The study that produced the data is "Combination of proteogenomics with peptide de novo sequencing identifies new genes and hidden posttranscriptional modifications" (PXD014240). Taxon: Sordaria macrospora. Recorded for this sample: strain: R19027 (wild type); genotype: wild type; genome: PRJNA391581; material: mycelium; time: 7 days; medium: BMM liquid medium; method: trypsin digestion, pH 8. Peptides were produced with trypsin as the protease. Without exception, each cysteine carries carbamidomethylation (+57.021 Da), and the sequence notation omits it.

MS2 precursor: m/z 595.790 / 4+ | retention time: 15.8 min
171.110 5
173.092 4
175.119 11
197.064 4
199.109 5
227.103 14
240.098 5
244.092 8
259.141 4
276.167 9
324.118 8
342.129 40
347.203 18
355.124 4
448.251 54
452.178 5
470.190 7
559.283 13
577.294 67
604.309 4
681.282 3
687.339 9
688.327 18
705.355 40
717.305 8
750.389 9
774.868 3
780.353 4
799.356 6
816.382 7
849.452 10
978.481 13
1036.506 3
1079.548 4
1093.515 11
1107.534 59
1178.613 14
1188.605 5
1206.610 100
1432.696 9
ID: IGAGKGEHVEEVPEDQQETATR (prob. 99%)
Elemental formula: C98H158N30O39; Calculated monoisotopic mass: 2379.1302 Da; Explained intensity: 87%; Bond coverage: 11 of 21; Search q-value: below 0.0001; Taxon: Sordaria macrospora; Stretches of unproven order: I1-H8, P13-E14, D15-Q16
Labelled peaks:
173.092: int. TA
175.119: y(1)
199.109: int. PE-28
227.103: int. PE
244.092: int. DQ
259.141: y(2)-17
276.167: y(2)
324.118: int. PED-18
342.129: int. PED
347.203: y(3)
448.251: y(4)
470.190: int. PEDQ
559.283: y(5)-18
577.294: y(5)
687.339: y(6)-18
688.327: y(6)-17
705.355: y(6)
750.389: b(8)
816.382: y(7)-17
849.452: b(9)
1079.548: a(11)
1107.534: b(11)
1178.613: a(12)
1188.605: b(12)-18
1206.610: b(12)
1432.696: b(14)